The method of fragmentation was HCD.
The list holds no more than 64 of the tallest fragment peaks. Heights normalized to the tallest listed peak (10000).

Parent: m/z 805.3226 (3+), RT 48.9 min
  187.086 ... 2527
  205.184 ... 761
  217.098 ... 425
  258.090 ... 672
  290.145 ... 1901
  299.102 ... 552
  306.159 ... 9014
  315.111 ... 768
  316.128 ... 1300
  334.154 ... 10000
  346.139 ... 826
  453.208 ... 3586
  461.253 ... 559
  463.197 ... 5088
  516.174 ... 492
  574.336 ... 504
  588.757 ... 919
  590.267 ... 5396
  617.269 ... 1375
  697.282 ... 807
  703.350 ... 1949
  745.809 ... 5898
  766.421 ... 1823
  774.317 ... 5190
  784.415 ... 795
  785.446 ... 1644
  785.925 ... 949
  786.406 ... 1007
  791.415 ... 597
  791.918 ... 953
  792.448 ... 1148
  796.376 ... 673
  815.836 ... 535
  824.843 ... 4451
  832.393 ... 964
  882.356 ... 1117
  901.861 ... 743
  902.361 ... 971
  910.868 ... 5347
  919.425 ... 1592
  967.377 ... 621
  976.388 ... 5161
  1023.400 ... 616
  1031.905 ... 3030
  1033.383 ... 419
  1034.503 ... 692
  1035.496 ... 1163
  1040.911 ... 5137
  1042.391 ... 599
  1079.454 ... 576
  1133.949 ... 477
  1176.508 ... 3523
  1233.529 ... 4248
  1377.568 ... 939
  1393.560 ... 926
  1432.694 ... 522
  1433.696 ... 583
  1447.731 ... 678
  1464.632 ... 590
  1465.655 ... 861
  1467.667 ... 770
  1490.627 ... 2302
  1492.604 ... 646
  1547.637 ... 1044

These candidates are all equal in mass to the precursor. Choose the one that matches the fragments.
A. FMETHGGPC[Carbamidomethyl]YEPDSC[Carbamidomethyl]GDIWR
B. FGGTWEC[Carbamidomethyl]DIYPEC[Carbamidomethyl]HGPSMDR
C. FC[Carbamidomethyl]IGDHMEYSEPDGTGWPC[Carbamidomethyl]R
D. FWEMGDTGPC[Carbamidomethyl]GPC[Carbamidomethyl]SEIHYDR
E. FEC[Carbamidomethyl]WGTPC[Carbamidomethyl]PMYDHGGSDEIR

Answer: D
Compare the matched b and y ions: 1 for A, 2 for B, 1 for C, 24 for D and 1 for E.

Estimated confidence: 99%
Annotation: 258.090 -> PC[Carbamidomethyl] internal, 290.145 -> y(2), 306.159 -> a(2), 315.111 -> GPC[Carbamidomethyl] internal, 316.128 -> WE internal, 334.154 -> b(2), 453.208 -> y(3), 463.197 -> b(3), 588.757 -> y(9)^2, 590.267 -> y(4), 617.269 -> y(10)^2, 697.282 -> y(11)^2, 703.350 -> y(5), 745.809 -> y(12)^2, 774.317 -> y(13)^2, 815.836 -> y(14)-18^2, 824.843 -> y(14)^2, 832.393 -> y(6), 882.356 -> y(15)^2, 901.861 -> y(16)-18^2, 902.361 -> y(16)-17^2, 910.868 -> y(16)^2, 919.425 -> y(7), 967.377 -> y(17)-18^2, 976.388 -> y(17)^2, 1031.905 -> y(18)-18^2, 1040.911 -> y(18)^2, 1079.454 -> y(8), 1133.949 -> y(19)^2, 1176.508 -> y(9), 1233.529 -> y(10), 1393.560 -> y(11), 1547.637 -> y(13)